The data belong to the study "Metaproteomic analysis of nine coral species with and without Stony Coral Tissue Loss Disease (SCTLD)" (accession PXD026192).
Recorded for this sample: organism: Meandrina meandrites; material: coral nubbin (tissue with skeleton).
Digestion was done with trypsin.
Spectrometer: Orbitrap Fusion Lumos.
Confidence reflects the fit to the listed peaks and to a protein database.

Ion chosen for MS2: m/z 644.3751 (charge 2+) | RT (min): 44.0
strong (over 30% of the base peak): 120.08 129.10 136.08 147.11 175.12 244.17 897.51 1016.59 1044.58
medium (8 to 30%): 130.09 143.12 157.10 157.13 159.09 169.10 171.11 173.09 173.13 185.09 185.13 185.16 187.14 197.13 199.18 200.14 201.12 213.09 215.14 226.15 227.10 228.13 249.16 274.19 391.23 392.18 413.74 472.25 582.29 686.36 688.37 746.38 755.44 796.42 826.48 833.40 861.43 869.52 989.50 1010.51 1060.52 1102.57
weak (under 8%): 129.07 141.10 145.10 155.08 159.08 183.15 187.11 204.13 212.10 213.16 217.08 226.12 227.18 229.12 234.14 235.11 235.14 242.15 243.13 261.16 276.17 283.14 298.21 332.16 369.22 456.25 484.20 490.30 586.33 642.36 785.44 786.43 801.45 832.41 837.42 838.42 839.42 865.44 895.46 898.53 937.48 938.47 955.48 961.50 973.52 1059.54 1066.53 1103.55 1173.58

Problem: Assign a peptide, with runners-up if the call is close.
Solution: SRVEGLLAAFPK
Confidence: 98%

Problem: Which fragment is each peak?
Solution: y1 (147.11), y2 (244.17), y3 (391.23), b4 (472.25), b6 (642.36), b7 (755.44), b8 (826.48), b8²⁺ (413.74), b9 (897.51), b10 (1044.58), y1-H2O (129.10), y1-NH3 (130.09), y2-H2O (226.15), a9 (869.52), a10 (1016.59), int. LLA (298.21), imm. F (120.08)

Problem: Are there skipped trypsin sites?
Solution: 1 found, after R2.

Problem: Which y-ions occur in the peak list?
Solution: y1, y2 and y3.

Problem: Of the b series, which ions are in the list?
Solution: b4, b6, b7, b8, b9 and b10.